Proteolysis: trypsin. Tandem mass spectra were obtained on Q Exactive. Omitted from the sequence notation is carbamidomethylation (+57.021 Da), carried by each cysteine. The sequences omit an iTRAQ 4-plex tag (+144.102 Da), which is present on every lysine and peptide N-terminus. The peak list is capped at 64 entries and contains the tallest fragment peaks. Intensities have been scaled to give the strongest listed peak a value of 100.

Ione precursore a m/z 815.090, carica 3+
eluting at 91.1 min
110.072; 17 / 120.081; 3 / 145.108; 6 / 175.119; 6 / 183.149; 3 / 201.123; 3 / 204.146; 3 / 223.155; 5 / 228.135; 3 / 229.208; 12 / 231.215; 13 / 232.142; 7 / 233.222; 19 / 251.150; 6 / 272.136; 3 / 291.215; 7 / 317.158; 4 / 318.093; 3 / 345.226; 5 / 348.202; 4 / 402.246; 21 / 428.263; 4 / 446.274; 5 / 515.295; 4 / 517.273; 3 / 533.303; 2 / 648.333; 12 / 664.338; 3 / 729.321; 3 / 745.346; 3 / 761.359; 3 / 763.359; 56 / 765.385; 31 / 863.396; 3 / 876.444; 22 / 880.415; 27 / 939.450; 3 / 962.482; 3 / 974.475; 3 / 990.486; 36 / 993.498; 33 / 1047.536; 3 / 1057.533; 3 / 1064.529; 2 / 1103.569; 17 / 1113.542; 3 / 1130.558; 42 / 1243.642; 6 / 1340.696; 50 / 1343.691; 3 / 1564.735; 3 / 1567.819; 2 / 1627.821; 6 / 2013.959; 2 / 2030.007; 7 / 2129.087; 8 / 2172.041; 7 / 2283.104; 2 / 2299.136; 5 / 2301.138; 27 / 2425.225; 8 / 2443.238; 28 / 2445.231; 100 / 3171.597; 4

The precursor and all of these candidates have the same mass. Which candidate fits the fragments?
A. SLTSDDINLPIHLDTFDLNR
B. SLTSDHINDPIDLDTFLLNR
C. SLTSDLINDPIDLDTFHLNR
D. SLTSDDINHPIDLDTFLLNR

Selected: A, SLTSDDINLPIHLDTFDLNR. Counting the matched b and y ions gives 20 for A, 7 for B, 11 for C and 11 for D.

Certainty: confident, 99%
Interpreted peaks: 110.072 Imm-H, 120.081 Imm-F, 145.108 whole tag, 175.119 y1, 204.146 a1, 223.155 IH-CO internal, 228.135 IN internal, 232.142 b1, 251.150 IH internal, 272.136 y2-NH3, 318.093 SDD internal, 345.226 b2, 348.202 PIH internal, 402.246 y3, 428.263 b3-H2O, 446.274 b3, 515.295 b4-H2O, 517.273 y4, 533.303 b4, 648.333 b5, 664.338 y5, 745.346 b6-H2O, 763.359 b6, 765.385 y6, 863.396 y7-NH3, 876.444 b7, 880.415 y7, 990.486 b8, 993.498 y8, 1103.569 b9, 1113.542 y9-NH3, 1130.558 y9, 1243.642 y10, 1340.696 y11, 1567.819 y13